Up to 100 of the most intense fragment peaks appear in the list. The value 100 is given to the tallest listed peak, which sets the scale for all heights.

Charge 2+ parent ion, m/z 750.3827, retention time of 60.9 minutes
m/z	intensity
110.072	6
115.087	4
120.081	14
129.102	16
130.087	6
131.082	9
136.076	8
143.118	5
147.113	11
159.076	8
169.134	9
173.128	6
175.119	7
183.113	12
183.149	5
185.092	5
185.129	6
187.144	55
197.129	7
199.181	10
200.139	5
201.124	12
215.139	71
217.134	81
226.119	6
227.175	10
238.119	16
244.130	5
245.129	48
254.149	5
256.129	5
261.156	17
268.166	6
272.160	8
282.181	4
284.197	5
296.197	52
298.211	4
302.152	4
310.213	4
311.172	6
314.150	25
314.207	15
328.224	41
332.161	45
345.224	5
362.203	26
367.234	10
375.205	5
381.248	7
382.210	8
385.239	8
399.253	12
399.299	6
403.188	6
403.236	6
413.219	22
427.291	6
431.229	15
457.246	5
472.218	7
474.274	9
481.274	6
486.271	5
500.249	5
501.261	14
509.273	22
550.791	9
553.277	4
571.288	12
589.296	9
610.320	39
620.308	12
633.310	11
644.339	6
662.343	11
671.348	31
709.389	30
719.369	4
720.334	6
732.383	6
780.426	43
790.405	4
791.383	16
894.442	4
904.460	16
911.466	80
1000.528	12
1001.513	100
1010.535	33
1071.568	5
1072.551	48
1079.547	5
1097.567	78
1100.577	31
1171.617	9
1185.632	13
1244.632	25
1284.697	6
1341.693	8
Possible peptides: {"ASPFSVMAVTFTNK": 0.99}
Elemental formula: C68H106N16O20S; Precursor error: +1.2 ppm; Bonds covered: 12 of 13; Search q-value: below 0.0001; From protein: DNA helicase II (uvrD, A0A6L9JIE3); Neutral mass: 1498.751 Da
Interpreted peaks: 911.466 y8+, 1097.567 y10+, 332.161 int. SPF, 780.426 y7+, 610.320 y5+, 1010.535 y9+, 671.348 y12++, 709.389 y6+, 362.203 y3+, 314.150 int. SPF-H2O, 1244.632 y11+, 509.273 y4+, 261.156 y2+, 238.119 b3-H2O+, 129.102 y1-H2O+, 791.383 b8+, 431.229 int. PFSV, 120.081 immonium F, 571.288 b6-H2O+, 662.343 y12-H2O++, 147.113 y1+, 633.310 int. PFSVMA, 589.296 b6+, 131.082 a2+, 1341.693 y12+, 272.160 int. AVT, 159.076 b2+, 472.218 b5-H2O+, 720.334 b7+, 130.087 y1-NH3+, 1079.547 y10-H2O+, 254.149 int. AVT-H2O, 244.130 y2-NH3+, 256.129 b3+, 302.152 int. VMA, 894.442 y8-NH3+
Probably mixed in: TLLAPVNAVYFYK (2+), giving 215.139 b2+, 328.224 b3+, 457.246 y3+, 620.308 y4+, 719.369 y5+, 790.405 y6+, 904.460 y7+, 1100.577 y9+, 1171.617 y10+, 1284.697 y11+

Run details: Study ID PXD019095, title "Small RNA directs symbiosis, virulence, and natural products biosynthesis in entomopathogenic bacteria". Sample from Photorhabdus laumondii. Digestion: trypsin. Instrument used: Q Exactive.